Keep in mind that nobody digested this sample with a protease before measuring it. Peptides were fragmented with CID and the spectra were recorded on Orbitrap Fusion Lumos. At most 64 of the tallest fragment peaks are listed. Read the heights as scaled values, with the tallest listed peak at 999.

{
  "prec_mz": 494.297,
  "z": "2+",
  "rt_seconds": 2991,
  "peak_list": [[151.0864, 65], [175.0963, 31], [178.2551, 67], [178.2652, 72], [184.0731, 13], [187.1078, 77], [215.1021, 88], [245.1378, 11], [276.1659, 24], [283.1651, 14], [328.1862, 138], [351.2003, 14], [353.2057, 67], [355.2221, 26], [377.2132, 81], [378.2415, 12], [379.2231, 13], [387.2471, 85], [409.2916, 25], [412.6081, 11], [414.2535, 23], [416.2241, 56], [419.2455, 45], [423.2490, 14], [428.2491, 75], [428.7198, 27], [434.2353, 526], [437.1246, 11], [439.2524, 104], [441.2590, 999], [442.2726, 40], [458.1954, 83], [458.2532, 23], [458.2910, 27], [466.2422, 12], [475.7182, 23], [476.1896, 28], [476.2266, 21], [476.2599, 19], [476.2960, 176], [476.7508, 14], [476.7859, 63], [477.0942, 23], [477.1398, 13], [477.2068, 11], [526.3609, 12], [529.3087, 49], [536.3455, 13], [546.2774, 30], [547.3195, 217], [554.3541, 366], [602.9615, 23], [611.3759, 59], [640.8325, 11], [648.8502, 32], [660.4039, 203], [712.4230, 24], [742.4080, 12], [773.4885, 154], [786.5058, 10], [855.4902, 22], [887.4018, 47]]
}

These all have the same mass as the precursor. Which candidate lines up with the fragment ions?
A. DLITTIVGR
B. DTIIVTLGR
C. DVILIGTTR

C
Match counts for b and y ions: 0 for A, 0 for B and 12 for C.

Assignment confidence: confident, 99%
Identified fragments: 187.1078 = a2, 215.1021 = b2, 276.1659 = y2, 328.1862 = b3, 377.2132 = y3, 378.2415 = y7-18(2+), 387.2471 = y7(2+), 416.2241 = y4-18, 434.2353 = y4, 526.3609 = a5, 529.3087 = y5-18, 536.3455 = b5-18, 547.3195 = y5, 554.3541 = b5, 611.3759 = b6, 660.4039 = y6, 712.4230 = b7, 773.4885 = y7